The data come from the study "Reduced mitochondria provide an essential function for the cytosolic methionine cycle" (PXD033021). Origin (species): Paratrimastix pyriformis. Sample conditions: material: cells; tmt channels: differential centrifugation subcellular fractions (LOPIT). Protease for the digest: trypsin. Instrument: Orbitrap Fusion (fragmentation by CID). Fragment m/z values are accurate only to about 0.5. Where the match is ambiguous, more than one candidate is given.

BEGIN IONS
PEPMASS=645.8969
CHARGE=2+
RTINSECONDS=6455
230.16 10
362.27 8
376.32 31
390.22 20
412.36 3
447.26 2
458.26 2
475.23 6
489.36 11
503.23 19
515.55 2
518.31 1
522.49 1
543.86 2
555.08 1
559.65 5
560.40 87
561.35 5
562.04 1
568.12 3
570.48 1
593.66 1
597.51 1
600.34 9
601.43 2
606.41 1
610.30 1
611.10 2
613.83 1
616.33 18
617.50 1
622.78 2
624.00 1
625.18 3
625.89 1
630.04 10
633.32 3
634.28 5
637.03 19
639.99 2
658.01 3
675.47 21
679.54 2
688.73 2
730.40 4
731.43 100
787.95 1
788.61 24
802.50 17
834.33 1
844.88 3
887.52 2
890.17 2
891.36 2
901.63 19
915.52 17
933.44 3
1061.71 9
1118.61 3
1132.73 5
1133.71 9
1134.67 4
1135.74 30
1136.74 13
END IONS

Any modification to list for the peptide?
Yes. Reportable: a TMT 6/10/11-plex tag on the N-terminus, carbamidomethylation on C1 and a TMT 6/10/11-plex tag on K7.

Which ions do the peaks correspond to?
362.27: a1, 376.32: y1, 390.22: b1, 475.23: a2, 489.36: y2, 503.23: b2, 560.40: y3, 561.35: y3 M+1, 616.33: b3, 617.50: b3 M+1, 637.03: precursor-H2O^2, 675.47: y4, 731.43: b4, 788.61: y5, 802.50: b5, 887.52: a6, 901.63: y6, 915.52: b6

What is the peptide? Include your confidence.
1. (+229.16)-C(+57.02)ILDAIK(+229.16) - confident, 99%

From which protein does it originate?
Dynein heavy chain 17 (PAPYR_7802, A0ABQ8UEL3), residues 2070 to 2076.

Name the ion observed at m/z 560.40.
The ion observed at m/z 560.40 is y3. It represents the last 3 residues (AIK), charge 1+.

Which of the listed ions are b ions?
b1, b2, b3, b4, b5 and b6.